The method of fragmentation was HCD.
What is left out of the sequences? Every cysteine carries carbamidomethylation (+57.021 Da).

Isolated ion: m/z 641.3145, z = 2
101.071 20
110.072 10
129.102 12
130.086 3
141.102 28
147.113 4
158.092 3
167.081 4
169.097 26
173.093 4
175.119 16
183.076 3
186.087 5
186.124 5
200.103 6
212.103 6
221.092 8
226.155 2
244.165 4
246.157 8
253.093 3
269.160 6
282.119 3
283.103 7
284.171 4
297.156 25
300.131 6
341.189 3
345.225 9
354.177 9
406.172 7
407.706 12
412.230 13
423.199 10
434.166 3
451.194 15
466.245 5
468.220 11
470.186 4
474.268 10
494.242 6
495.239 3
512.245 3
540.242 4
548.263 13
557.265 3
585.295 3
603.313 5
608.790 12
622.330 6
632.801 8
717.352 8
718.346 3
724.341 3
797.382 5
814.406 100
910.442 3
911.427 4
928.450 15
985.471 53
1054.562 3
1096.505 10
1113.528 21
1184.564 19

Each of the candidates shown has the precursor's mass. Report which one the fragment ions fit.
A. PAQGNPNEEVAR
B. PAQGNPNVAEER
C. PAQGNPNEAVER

Answer: A

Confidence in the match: 99%
Peaks accounted for: 814.406 y7 | 985.471 y9 | 141.102 a2 | 169.097 b2 | 297.156 b3 | 1113.528 y10 | 101.071 imm(Q) | 1184.564 y11 | 175.119 y1 | 928.450 y8 | 451.194 b5-NH3 | 548.263 y10-H2O++ | 407.706 y7++ | 468.220 b5 | 1096.505 y10-NH3 | 474.268 y4 | 345.225 y3 | 354.177 b4 | 632.801 parent-NH3++ | 717.352 y6 | 246.157 y2 | 200.103 internal AQ | 269.160 a3 | 300.131 internal QGN | 212.103 internal NP | 603.313 y5 | 797.382 y7-NH3 | 186.087 internal QG | 470.186 internal PNEE | 911.427 y8-NH3 | 158.092 y1-NH3 | 557.265 y10++ | 585.295 y5-H2O | 910.442 y8-H2O